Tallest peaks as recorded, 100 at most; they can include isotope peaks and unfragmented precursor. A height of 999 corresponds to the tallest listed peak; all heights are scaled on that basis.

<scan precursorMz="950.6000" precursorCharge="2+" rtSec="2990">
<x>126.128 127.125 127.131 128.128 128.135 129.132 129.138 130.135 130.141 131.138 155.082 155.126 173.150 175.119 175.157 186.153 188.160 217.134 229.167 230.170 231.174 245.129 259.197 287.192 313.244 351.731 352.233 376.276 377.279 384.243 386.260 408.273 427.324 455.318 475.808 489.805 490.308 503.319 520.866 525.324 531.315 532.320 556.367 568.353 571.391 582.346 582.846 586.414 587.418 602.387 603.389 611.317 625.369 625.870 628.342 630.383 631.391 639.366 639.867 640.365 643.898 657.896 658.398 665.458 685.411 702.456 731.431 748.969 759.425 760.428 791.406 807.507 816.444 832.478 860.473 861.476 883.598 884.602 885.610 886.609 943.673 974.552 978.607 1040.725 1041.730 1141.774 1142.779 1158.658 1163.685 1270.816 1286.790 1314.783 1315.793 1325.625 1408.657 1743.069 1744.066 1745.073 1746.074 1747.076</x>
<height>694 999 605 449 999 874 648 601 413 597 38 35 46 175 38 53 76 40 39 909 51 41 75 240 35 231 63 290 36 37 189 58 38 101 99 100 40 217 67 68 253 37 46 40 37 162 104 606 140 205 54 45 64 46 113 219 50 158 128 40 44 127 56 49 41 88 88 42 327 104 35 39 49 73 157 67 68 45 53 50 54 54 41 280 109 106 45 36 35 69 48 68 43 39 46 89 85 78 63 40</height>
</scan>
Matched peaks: 376.276 y1 +K[TMT6plex]; 586.414 y3 +PI; 943.673 y4 +K[TMT6plex]; 1040.725 y5 +P; 520.866 y5++; 1141.774 y6 +T; 571.391 y6++; 1270.816 y7 +E; 807.507 y10++ +PFV; 287.192 b1 +[TMT6plex]-G; 384.243 b2 +P; 531.315 b3 +F; 630.383 b4 +V; 759.425 b5 +E; 860.473 b6 +T; 1314.783 b8 +PK[TMT6plex]; 657.896 b8++; 259.197 a1; 503.319 a3; 602.387 a4; 731.431 a5; 832.478 a6; 1286.790 a8; 556.367 internal TPK[TMT6plex]; 665.458 internal PK[TMT6plex]PI; 685.411 internal ETPK[TMT6plex]; 230.170 whole tag; 126.128 tag reporter; 127.125 tag reporter; 127.131 tag reporter; 128.128 tag reporter; 128.135 tag reporter; 129.132 tag reporter; 129.138 tag reporter; 130.135 tag reporter; 130.141 tag reporter; 131.138 tag reporter; 231.174 whole tag isotope; 377.279 y1 isotope; 532.320 b3 isotope; 587.418 y3 isotope; 603.389 a4 isotope; 631.391 b4 isotope; 658.398 b8++ isotope; 760.428 b5 isotope; 861.476 b6 isotope; 1041.730 y5 isotope; 1142.779 y6 isotope; 1315.793 b8 isotope
Best match: [TMT6plex]-GPFVETPK[TMT6plex]PIK[TMT6plex]
Match confidence: almost certain, 99%
Competing matches: none
Modified residues: a TMT 6/10/11-plex tag on the N-terminus, a TMT 6/10/11-plex tag on K8 and a TMT 6/10/11-plex tag on K11; Molecular formula: C82[13C]12H153N16[15N]3O21; Mass error: +2.8 ppm; Explained intensity: 78%; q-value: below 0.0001; Taxon: Mus musculus
Apparently also in the isolation window: [TMT6plex]-K[TMT6plex]DLYANNVM[Oxidation]SGGTTMYPGIADR, 3+, precursor 950.15. Ions: 175.119 y1; 628.342 y6; 702.456 b2; 791.406 y7; 978.607 b4; 1163.685 b6; 1325.625 y13

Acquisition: The sample material stems from Mus musculus. Experimental condition: material: skeletal muscle. Digestion enzyme: trypsin. The peptides were measured on Q Exactive HF.